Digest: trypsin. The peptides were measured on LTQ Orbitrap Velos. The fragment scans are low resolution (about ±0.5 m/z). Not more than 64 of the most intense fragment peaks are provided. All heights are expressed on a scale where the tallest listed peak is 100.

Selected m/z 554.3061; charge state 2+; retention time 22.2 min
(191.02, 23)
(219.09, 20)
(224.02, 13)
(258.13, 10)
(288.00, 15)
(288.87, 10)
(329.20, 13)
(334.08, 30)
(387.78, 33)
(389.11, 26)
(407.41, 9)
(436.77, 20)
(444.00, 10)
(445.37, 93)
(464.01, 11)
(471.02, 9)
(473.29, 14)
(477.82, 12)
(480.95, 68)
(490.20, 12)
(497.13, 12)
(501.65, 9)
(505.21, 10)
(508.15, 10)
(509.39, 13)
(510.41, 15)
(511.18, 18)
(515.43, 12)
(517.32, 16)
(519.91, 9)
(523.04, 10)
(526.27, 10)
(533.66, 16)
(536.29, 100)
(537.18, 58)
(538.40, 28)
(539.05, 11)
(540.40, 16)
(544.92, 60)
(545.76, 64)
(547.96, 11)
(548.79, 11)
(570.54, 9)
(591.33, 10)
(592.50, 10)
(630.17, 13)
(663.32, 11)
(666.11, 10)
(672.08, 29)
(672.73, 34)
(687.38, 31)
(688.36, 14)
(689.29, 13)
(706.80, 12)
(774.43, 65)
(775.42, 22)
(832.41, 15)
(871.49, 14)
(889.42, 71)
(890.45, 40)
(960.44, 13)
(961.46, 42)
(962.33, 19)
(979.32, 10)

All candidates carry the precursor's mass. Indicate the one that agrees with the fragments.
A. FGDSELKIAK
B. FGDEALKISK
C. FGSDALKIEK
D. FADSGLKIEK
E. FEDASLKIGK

Choice D (FADSGLKIEK).

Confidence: secure
Interpreted peaks: 445.37 y8++, 889.42 y8, 480.95 y9++, 774.43 y7, 544.92 p-H2O++, 961.46 b9, 890.45 y8 isotope, 387.78 y7++, 687.38 y6, 334.08 b3, 389.11 y3, 191.02 a2, 775.42 y7 isotope, 219.09 b2, 962.33 b9 isotope, 517.32 y4, 832.41 b8, 688.36 y6 isotope, 960.44 y9, 258.13 y2-H2O, 591.33 b6